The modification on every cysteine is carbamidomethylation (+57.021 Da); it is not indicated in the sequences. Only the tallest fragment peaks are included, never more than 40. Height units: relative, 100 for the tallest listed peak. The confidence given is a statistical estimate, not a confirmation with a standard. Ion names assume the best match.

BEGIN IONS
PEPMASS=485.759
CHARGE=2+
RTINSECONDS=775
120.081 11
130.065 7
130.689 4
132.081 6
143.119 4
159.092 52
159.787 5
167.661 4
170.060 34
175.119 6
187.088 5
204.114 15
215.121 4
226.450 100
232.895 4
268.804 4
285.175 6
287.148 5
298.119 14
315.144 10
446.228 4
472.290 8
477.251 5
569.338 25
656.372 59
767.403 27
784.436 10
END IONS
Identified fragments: [(159.092, "immonium W"), (175.119, "y1"), (285.175, "y5^2"), (287.148, "a2"), (298.119, "b2-NH3"), (315.144, "b2"), (472.290, "y4"), (477.251, "precursor-NH3^2"), (569.338, "y5"), (656.372, "y6"), (767.403, "y7-NH3"), (784.436, "y7")]
Best candidate: WQSPPLSR
Match confidence: high
Modifications: none | Molecular formula: C44H67N13O12 | Monoisotopic mass: 969.5032 Da | Matched intensity: 52% | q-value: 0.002 | From protein: Laminin subunit alpha-5 (LAMA5, O15230) | Protein positions: 128-135 | Neutral mass: 969.503 Da | Termini: one end was not made by the enzyme | Order not shown by the fragments: P5-S7

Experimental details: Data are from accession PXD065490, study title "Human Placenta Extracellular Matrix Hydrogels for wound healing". The sample analysed here came from Homo sapiens. The sample: material: decellularized placental extracellular matrix. Protein digestion was performed with trypsin. Spectra from Orbitrap Exploris 480.